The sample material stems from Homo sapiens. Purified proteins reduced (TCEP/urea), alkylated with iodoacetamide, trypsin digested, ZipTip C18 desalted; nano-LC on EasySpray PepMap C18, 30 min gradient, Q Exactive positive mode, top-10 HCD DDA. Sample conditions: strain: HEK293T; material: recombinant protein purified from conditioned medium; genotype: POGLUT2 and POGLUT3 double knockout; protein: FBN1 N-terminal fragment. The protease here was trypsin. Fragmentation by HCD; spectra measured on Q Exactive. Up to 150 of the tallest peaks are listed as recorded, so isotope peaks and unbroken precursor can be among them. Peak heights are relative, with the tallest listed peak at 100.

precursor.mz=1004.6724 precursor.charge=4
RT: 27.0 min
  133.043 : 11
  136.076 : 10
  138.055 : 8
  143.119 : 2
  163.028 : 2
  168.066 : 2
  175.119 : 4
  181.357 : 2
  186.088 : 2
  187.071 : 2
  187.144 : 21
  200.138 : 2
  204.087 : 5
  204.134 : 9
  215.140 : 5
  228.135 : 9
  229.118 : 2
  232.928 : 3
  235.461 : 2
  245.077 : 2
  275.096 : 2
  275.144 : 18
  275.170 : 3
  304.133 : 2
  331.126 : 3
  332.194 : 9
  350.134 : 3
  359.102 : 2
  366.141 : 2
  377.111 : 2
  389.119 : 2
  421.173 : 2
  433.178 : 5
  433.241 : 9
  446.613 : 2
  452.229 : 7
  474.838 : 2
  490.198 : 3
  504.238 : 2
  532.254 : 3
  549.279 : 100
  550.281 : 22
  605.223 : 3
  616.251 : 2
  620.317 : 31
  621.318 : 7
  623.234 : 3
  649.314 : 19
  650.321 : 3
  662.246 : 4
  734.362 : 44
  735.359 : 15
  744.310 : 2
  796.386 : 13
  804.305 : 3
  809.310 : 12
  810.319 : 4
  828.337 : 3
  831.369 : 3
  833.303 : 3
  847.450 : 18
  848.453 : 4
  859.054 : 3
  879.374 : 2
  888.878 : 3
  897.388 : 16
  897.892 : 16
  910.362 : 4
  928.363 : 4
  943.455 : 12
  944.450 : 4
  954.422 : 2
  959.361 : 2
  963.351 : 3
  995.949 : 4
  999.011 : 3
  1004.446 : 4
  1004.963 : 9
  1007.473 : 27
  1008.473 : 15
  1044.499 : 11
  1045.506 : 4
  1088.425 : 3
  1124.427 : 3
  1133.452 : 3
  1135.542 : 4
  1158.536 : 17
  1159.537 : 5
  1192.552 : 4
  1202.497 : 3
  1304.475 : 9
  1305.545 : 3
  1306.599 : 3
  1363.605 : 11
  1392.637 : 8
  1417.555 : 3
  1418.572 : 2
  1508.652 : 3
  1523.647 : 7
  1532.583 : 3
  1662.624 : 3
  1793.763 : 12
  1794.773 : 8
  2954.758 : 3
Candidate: EGYTGDGFTC[Carbamidomethyl]TDLDEC[Carbamidomethyl]SENLNLC[Carbamidomethyl]GNGQC[Carbamidomethyl]LNAPGGYR selected as M+1
Probability correct: 0.80
Could also be: something else (confidence 0.20)
Annotation:
175.119,y1
452.229,y4
549.279,y5
275.144,y5++
620.317,y6
734.362,y7
847.450,y8
1007.473,y9
504.238,y9++
1135.542,y10
1192.552,y11
1306.599,y12
1363.605,y13
1523.647,y14
187.071,b2
350.134,b3
623.234,b6
928.363,b9
1304.475,b12
1417.555,b13
1532.583,b14
532.254,y5-NH3
433.178,b4-H2O
490.198,b5-H2O
605.223,b6-H2O
662.246,b7-H2O
809.310,b8-H2O
910.362,b9-H2O
186.088,int GQ
200.138,int NL-CO
228.135,int NL
229.118,int DL
245.077,int DE
331.126,int SEN
359.102,int C[Carbamidomethyl]TD-H2O
377.111,int C[Carbamidomethyl]TD
421.173,int DGFT
133.043,immonium C(cam)
136.076,immonium Y
550.281,y5 iso1
621.318,y6 iso1
735.359,y7 iso1
810.319,b8-H2O iso1
848.453,y8 iso1
1008.473,y9 iso1